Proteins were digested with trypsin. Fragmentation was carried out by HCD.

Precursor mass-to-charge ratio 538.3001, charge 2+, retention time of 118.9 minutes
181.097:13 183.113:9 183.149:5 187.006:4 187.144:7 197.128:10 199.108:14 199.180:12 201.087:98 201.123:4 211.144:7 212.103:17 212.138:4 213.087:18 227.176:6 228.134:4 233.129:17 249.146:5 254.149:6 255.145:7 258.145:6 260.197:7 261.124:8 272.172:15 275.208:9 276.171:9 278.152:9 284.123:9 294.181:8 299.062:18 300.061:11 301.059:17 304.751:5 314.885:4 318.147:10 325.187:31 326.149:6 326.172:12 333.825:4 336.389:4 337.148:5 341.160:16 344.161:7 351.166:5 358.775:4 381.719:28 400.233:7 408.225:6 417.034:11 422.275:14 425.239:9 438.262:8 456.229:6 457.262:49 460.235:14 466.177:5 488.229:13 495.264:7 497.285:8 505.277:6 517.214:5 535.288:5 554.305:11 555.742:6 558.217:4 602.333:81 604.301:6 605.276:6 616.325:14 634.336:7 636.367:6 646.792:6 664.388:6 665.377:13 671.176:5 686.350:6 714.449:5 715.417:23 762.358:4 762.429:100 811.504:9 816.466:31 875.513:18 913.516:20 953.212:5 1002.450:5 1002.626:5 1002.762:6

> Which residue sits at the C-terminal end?
Lysine (K).

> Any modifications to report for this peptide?
No modifications to list.

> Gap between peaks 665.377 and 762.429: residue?
The distance between the peaks is 97.052, which fits the residue mass of proline (P), 97.053.

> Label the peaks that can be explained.
  201.087 b2
  275.208 y2
  341.160 internal PGW
  381.719 y6(2+)
  422.275 y3
  438.262 y7(2+)
  488.229 internal PGWF
  616.325 internal PGWFK
  665.377 y5
  762.429 y6
  875.513 y7

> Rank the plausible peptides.
* AELPGWFKK | near certain

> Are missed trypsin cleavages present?
The peptide has 1, after K8.

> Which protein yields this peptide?
Sodium:solute symporter family protein (CT1806, Q8KBI1), residues 315 to 323.